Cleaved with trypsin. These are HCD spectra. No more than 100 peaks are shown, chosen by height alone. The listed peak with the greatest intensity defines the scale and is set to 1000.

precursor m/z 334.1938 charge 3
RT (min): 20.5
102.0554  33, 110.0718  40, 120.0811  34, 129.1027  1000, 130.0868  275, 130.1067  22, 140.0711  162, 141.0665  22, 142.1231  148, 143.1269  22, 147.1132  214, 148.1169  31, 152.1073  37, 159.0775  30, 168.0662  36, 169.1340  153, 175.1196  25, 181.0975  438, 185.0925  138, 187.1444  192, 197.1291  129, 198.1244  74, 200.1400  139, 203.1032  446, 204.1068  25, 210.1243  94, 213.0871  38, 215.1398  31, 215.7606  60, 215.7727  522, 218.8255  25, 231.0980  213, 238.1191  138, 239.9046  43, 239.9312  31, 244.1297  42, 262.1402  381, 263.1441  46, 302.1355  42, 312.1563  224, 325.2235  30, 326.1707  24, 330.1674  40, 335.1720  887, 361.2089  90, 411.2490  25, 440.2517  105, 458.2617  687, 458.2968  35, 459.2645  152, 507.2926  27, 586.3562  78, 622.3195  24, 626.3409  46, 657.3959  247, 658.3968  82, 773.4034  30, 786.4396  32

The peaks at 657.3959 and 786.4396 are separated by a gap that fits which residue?
The step is 129.0437; glutamate (E) has residue mass 129.0426 and matches it.

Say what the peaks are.
mz,ion
147.11,y(1) +K
262.14,y(2) +D
361.21,y(3) +V
458.26,y(4) +P
586.36,y(5) +K
657.40,y(6) +A
786.44,y(7) +E
215.14,b(2) +LT
129.10,y(1)-H2O
130.09,y(1)-NH3
244.13,y(2)-H2O
440.25,y(4)-H2O
197.13,b(2)-H2O
326.17,b(3)-H2O
187.14,a(2)
302.14,internal TEA
312.16,internal PVD
325.22,internal KPV
102.06,immonium E
130.11,y(1)-H2O iso1
148.12,y(1) iso1
263.14,y(2) iso1
459.26,y(4) iso1
658.40,y(6) iso1

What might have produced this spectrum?
1. LTEAKPVDK [firm]

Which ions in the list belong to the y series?
y1, y2, y3, y4, y5, y6 and y7.

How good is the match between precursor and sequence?
The mass error is -0.5 ppm, as the calculated m/z is 334.1940.

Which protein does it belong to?
Large ribosomal subunit protein bL12m (MRPL12, P52815, Homo sapiens), residues 134 to 142.

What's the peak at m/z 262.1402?
At m/z 262.1402 the ion is y(2), which denotes the last 2 residues (DK), charge 1+.